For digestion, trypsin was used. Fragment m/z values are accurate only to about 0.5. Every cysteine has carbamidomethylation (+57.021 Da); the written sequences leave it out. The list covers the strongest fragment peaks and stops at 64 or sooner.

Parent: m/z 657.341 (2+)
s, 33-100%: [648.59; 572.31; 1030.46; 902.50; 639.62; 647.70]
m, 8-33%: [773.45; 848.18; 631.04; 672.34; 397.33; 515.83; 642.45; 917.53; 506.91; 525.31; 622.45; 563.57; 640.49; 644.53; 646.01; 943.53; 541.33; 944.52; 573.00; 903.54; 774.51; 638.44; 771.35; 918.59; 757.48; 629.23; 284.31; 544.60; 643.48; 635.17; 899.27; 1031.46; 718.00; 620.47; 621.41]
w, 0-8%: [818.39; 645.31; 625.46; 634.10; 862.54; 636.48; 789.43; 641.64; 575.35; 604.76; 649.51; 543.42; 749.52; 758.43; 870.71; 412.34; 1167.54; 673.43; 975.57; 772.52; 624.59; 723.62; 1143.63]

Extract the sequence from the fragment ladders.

Converting the precursor at m/z 657.341 (2+) to neutral mass gives 1312.667 Da.

y series (read from the C-terminus; start 19.018, water plus a proton):
y? 397.33: +378.31 = residues left unassigned
y? 525.31: +127.98 = K/Q
y? 672.34: +147.03 = F
y? 773.45: +101.11 = T
y? 902.50: +129.05 = E
y? 1030.46: +127.96 = K/Q
y? 1143.63: +113.17 = L/I
MH+ - last y ion: 170.04 = possibly A + V, or G + L/I

b ions: N-terminus first, starting mass one proton (1.007):
b? 284.31: +283.30 = possibly P + W
b? 412.34: +128.03 = K/Q
b? 541.33: +128.99 = E
b? 642.45: +101.12 = T
b? 789.43: +146.98 = F
b? 917.53: +128.10 = K/Q
b? 1167.54: +250.01 = possibly H + L/I, or S + Y
From the final b ion to the full peptide (MH+, water subtracted): 128.12 = K/Q

The steps fix {170.04}L(K/Q)ETF(K/Q){250.01}(K/Q), where a mass stands for residues that they leave open. Each L may be isoleucine.

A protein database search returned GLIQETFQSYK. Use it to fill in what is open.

Gap 170.04 -> GL (170.106)
Gap 250.01 -> SY (250.095)
Peptide mass: 1312.666 Da (calculated).

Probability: 99%
Peaks accounted for:
648.59: p-H2O++
572.31: y9++
1030.46: y8
902.50: y7
773.45: y6
672.34: y5
397.33: y3
515.83: y8++
642.45: b6
917.53: b8
506.91: y8-H2O++
525.31: y4
541.33: b5
903.54: y7 isotope
774.51: y6 isotope
771.35: b7-H2O
918.59: b8 isotope
284.31: b3
643.48: b6 isotope
1031.46: y8 isotope
625.46: b6-NH3
789.43: b7
412.34: b4
1167.54: b10
673.43: y5 isotope
1143.63: y9